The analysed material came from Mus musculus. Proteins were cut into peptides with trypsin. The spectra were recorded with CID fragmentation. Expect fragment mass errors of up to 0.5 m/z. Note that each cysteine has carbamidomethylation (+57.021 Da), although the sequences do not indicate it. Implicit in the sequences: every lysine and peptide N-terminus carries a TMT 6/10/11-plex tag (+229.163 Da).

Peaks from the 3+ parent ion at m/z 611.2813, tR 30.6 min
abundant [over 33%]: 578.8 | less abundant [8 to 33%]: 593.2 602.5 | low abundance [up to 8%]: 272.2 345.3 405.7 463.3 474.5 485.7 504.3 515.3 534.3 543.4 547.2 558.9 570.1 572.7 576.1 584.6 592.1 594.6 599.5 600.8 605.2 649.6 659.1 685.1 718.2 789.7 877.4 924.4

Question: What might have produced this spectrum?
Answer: ERPES[+79.9663]CDDASK
Posterior probability: 0.99

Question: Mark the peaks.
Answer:
b5-98^2+ 405.7
y3 534.3
b7-98^2+ 543.4
precursor-98^3+ 578.8
b7^2+ 592.1
b8-98^2+ 600.8
y8-17^2+ 602.5
y6 924.4

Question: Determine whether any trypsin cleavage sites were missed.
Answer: No, none.

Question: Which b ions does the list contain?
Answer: b7.

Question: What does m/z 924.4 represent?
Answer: mz=924.4; ion=y6; description=the last 6 residues (CDDASK), charge 1+